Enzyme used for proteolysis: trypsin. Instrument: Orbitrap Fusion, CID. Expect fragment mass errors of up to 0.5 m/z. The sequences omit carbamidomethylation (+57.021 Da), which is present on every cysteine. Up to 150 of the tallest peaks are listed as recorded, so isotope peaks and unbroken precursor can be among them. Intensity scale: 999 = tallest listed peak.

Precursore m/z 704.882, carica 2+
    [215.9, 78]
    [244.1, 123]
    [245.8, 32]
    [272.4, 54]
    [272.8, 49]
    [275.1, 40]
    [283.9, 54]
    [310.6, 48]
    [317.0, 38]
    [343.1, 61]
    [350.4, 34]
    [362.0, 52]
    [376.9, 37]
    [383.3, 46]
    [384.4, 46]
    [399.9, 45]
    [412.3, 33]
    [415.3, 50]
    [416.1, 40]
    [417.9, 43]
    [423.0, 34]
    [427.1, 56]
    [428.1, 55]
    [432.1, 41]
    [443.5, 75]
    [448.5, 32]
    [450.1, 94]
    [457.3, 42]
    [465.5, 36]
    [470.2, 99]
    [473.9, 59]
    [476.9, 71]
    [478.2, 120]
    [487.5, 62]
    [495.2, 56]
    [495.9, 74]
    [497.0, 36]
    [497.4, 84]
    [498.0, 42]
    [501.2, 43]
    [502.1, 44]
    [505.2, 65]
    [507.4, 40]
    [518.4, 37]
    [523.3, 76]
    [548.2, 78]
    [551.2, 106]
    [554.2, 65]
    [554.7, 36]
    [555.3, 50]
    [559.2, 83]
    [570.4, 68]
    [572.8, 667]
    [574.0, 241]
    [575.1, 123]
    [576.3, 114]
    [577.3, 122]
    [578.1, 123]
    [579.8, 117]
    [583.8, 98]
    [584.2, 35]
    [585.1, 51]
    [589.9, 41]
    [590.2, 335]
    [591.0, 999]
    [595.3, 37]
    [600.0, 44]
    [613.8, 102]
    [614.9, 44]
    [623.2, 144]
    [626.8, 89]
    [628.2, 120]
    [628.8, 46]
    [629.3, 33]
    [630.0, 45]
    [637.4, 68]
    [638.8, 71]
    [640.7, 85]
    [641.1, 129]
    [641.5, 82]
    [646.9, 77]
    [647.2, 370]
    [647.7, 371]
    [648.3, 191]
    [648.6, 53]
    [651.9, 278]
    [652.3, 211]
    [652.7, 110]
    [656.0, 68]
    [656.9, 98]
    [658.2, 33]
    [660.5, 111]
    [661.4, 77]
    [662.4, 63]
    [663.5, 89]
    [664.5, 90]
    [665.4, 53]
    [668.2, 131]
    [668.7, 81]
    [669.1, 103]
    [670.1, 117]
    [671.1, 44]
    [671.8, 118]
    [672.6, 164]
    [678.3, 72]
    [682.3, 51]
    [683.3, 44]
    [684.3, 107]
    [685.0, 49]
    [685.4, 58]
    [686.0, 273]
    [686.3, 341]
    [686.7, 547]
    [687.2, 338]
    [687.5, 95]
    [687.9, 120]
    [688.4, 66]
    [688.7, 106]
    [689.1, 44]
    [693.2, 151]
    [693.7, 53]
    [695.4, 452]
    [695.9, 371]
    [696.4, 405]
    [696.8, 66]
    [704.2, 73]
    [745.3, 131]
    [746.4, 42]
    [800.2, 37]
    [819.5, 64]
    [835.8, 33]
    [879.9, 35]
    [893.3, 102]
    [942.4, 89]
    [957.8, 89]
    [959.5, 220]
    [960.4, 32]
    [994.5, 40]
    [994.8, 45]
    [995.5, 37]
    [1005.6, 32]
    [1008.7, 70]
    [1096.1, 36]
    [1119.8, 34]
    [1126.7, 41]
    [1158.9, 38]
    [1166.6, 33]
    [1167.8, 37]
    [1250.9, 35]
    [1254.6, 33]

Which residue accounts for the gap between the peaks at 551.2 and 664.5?
Measured gap 113.3 versus residue mass 113.1: a match to leucine or isoleucine (L/I).

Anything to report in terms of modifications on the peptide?
No modification to report.

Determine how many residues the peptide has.
Its length is 13 residues.

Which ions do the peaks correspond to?
244.1 -> y2, 415.3 -> y4, 658.2 -> y6, 745.3 -> y7, 959.5 -> y9, 640.7 -> y12++, 450.1 -> b4, 551.2 -> b5, 664.5 -> b6, 994.5 -> b9, 942.4 -> y9-NH3, 695.4 -> precursor-H2O++, 746.4 -> y7 13C, 960.4 -> y9 13C

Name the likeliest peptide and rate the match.
KLAHTLSQDGNPK
Confidence: high, 85%

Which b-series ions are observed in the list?
b4, b5, b6 and b9.

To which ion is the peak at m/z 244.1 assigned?
mz=244.1; ion=y2; description=the last 2 residues (PK), charge 1+

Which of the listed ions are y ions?
y2, y4, y6, y7, y9 and y12.